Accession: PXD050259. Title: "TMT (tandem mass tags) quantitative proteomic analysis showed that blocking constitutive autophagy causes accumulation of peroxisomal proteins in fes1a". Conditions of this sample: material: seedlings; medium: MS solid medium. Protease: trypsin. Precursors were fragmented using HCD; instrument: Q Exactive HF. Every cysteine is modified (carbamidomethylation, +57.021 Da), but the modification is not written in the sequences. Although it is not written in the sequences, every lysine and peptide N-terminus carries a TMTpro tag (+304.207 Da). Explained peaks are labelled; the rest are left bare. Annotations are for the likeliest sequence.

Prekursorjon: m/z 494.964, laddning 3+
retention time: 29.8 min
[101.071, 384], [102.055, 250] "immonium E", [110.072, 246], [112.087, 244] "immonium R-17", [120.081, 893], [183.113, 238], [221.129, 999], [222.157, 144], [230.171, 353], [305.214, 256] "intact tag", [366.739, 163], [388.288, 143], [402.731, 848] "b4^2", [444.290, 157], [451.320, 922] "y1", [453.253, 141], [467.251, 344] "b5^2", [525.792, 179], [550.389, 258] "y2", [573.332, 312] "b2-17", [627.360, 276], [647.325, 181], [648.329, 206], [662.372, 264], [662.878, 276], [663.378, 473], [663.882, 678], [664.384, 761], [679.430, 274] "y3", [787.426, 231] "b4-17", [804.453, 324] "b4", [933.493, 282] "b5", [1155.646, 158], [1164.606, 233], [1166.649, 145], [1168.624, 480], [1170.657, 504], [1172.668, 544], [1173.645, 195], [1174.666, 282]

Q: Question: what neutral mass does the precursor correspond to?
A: Result 1481.870 Da; calc: (m/z − 1.00728) × 3.

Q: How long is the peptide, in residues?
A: It contains 7 residues.

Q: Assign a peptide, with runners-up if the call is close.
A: {"REVDEVK": "90%"}

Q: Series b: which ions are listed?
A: b4 and b5.

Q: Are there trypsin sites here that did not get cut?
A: 1 left uncut: after R1.

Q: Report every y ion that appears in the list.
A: y1, y2 and y3.

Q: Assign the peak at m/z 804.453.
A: m/z 804.453: b4, the first 4 residues (REVD), charge 1+.